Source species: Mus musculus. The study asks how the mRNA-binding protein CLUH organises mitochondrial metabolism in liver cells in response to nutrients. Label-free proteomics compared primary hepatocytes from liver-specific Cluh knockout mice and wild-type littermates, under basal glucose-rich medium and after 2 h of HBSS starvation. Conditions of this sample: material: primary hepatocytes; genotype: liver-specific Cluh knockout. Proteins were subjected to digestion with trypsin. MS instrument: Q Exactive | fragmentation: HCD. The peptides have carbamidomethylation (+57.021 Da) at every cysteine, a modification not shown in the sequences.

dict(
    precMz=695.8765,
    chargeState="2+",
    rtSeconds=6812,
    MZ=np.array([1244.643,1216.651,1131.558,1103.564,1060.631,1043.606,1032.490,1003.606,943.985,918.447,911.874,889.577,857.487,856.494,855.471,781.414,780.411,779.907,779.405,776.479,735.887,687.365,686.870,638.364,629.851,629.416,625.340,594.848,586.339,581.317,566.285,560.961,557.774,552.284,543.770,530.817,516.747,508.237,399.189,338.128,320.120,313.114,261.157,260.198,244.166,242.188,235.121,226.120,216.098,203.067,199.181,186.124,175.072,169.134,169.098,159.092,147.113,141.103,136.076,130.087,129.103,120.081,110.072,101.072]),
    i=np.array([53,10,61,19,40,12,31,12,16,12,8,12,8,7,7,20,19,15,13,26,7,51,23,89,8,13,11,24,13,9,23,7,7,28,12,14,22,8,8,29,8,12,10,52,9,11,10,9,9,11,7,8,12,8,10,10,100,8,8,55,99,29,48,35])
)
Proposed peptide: DSQGNLFRNVLK
Match confidence: 0.99
Not ruled out: none
Calculated mass: 1389.7365 Da | Matched intensity: 72% | Cleavages seen: 10 of 11 | Protein match: Fructose-bisphosphate aldolase B (Aldob, Q91Y97) | Location: 88-99 | Protein's organism: Mus musculus
Explained peaks: 147.11 y_1 +K; 260.20 y_2 +L; 629.42 y_5 +RNV; 776.48 y_6 +F; 1003.61 y_8 +NL; 1060.63 y_9 +G; 530.82 y_9²⁺; 594.85 y_10²⁺ +Q; 638.36 y_11²⁺ +S; 203.07 b_2 +DS; 918.45 b_8; 1032.49 b_9 +N; 516.75 b_9²⁺; 1131.56 b_10 +V; 566.29 b_10²⁺; 1244.64 b_11 +L; 129.10 y_1-H2O; 130.09 y_1-NH3; 242.19 y_2-H2O; 1043.61 y_9-NH3; 586.34 y_10-NH3²⁺; 629.85 y_11-NH3²⁺; 313.11 b_3-H2O; 508.24 b_9-NH3²⁺; 557.77 b_10-NH3²⁺; 175.07 a_2; 1103.56 a_10; 1216.65 a_11; 686.87 precursor-H2O²⁺; 687.37 precursor-NH3²⁺; 216.10 int. SQ; 101.07 imm. Q; 120.08 imm. F